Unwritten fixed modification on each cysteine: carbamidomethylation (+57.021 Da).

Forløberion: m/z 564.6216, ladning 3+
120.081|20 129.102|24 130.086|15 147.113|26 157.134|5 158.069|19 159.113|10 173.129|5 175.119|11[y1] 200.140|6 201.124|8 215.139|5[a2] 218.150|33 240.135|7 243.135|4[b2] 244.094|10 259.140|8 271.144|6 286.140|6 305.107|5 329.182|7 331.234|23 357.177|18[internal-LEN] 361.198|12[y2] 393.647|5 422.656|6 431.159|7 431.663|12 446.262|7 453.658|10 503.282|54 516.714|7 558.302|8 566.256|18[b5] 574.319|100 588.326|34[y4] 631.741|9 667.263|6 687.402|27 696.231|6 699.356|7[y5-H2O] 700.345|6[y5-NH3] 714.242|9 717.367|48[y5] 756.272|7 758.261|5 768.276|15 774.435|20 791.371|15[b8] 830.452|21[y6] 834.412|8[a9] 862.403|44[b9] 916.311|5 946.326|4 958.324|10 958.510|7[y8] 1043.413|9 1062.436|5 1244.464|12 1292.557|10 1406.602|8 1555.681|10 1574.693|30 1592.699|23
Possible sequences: {"LEAHDPAGALENLWR": "99%"}
Chemical formula: C75H114N22O23
Monoisotopic mass: 1690.8427 Da
Matched intensity: 27%
Backbone bonds with an ion: 9 of 14
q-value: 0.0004
Residues whose order the peaks leave open: L1-E2, A3-D5, P6-A7, N12-L13

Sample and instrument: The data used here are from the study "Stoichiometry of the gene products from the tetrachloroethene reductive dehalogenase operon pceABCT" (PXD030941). Proteolysis was carried out with trypsin. The instrument in this experiment was Orbitrap Exploris 480.